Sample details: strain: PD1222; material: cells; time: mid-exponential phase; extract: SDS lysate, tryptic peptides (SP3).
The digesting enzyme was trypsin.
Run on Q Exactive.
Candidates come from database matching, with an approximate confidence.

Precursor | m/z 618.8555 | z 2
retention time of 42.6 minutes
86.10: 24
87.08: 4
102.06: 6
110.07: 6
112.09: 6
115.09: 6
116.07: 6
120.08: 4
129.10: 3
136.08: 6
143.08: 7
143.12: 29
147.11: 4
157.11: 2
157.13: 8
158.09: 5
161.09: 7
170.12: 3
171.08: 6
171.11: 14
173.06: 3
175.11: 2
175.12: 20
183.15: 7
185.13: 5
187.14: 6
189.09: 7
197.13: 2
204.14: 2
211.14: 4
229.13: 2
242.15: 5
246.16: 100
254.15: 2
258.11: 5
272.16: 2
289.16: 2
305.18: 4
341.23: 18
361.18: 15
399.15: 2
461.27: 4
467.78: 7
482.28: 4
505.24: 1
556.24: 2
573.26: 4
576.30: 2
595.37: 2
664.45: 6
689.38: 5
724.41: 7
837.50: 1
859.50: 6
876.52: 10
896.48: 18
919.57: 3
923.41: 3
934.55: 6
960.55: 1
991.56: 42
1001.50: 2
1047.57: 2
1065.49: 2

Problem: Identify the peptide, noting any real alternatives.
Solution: AIRPLLPDDAR
Posterior probability: 0.99

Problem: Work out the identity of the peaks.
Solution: y1 at 175.12 | y2 at 246.16 | y3 at 361.18 | y5 at 573.26 | y8 at 896.48 | b2 at 185.13 | b3 at 341.23 | b6 at 664.45 | b8 at 876.52 | b9 at 991.56 | y1-H2O at 157.11 | y1-NH3 at 158.09 | y2-NH3 at 229.13 | y5-NH3 at 556.24 | a2 at 157.13 | int. PL-CO at 183.15 | int. PL at 211.14 | int. PDDA at 399.15 | L/I immonium at 86.10 | R-NH3 immonium at 112.09

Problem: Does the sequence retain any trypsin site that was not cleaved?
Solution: No missed cleavages.